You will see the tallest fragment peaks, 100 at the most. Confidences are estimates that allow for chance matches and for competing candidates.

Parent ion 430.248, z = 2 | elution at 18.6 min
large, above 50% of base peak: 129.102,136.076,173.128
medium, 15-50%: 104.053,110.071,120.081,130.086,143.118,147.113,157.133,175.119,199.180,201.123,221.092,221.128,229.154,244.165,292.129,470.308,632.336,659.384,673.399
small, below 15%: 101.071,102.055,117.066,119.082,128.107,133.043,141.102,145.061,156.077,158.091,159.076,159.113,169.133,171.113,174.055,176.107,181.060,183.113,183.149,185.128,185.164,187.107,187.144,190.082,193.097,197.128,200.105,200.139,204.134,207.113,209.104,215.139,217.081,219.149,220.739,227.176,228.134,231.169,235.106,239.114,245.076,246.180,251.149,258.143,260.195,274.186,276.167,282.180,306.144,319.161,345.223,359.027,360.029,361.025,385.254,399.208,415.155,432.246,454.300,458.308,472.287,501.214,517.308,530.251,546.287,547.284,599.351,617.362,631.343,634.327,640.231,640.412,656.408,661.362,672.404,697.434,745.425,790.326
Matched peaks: {"147.113": "y1", "204.134": "y2", "319.161": "y3", "432.246": "y4", "546.287": "y5", "201.123": "b2", "129.102": "y1-H2O", "130.086": "y1-NH3", "187.107": "y2-NH3", "183.113": "b2-H2O", "173.128": "a2"}
Putative peptide: TVINLDGK
Confidence in the match: 0.70
Also possible: GLGISIDGK (confidence 0.15)
The evidence is split between these peptides.
Measured neutral mass: 858.481 Da

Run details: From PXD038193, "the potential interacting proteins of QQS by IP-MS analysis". Taxonomy: Arabidopsis thaliana. The sample: material: anthers; time: flower stage 12-15; genotype: wild type; extract: anti-FLAG immunoprecipitation. For digestion, trypsin was used. Which instrument and fragmentation? LTQ and HCD.